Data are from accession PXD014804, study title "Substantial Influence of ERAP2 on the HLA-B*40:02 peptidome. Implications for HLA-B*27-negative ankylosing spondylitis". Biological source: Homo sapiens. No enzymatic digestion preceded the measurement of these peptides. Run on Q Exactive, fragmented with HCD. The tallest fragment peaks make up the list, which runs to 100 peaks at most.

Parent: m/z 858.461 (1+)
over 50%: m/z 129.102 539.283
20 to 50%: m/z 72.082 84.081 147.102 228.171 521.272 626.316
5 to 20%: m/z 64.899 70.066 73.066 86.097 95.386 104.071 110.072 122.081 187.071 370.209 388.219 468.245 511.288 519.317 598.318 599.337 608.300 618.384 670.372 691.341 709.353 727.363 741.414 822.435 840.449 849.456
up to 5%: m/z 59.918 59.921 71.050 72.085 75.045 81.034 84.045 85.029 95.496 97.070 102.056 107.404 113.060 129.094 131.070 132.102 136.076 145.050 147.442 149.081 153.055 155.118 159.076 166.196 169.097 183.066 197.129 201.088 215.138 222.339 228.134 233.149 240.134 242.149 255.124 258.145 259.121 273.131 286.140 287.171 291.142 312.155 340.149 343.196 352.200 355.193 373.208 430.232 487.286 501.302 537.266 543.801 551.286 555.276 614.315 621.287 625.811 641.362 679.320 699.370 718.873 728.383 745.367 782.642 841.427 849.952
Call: [Gln->pyro-Glu]-QEVKASTL [99%]
Chemical formula: C37H63N9O14 | Explained intensity: 48% | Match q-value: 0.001 | Protein: E3 ubiquitin-protein ligase RNF213 (RNF213, Q63HN8) | Residues the ladder does not order: Q1-E2
Annotated peaks:
y_1 +L	132.102
y_2 +T	233.149
y_5 +KAS	519.317
y_6 +V	618.384
b_3 +[Gln->pyro-Glu]-QEV	340.149
b_4 +K	468.245
b_5 +A	539.283
b_6 +S	626.316
b_7 +T	727.363
y_2-18	215.138
y_4-18	373.208
y_5-18	501.302
b_5-18	521.272
b_6-18	608.300
b_7-18	709.353
a_1	84.045
a_3	312.155
a_5	511.288
a_6	598.318
a_7	699.370
prec-18	840.449
prec-17	841.427
int(KAS)	287.171
int(KAST)	388.219
Imm-V	72.082
Imm-K-17	84.081
Imm-L/I	86.097
Imm-E	102.056